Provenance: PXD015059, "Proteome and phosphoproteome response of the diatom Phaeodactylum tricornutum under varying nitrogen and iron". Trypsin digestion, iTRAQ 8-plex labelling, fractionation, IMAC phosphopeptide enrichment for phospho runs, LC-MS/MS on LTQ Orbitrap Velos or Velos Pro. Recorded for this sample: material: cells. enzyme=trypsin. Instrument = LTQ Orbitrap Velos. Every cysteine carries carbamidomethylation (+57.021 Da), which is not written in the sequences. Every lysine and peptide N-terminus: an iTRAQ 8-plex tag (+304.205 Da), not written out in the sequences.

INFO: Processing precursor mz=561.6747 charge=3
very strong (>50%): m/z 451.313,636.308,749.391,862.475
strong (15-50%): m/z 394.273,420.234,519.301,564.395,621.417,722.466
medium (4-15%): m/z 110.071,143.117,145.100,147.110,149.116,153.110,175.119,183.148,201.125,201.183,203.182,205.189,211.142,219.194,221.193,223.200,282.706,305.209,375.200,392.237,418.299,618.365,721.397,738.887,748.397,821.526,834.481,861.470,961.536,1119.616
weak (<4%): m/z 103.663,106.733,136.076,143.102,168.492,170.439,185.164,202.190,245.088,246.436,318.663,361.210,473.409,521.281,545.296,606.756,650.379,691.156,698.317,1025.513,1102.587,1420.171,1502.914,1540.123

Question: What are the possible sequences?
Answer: SQ[+0.9840]DILVTGIK
Certainty: firm

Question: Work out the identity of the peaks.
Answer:
ion	m/z
y2++	282.71
cleaved tag	305.21
b1+	392.24
y1+	451.31
b2+	521.28
y2+	564.40
y3+	621.42
b3+	636.31
a4+	721.40
y4+	722.47
b4+	749.39
y5+	821.53
a5+	834.48
b5+	862.48
b6+	961.54
b8-NH3+	1102.59
b8+	1119.62

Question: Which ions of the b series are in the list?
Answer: b1, b2, b3, b4, b5, b6 and b8.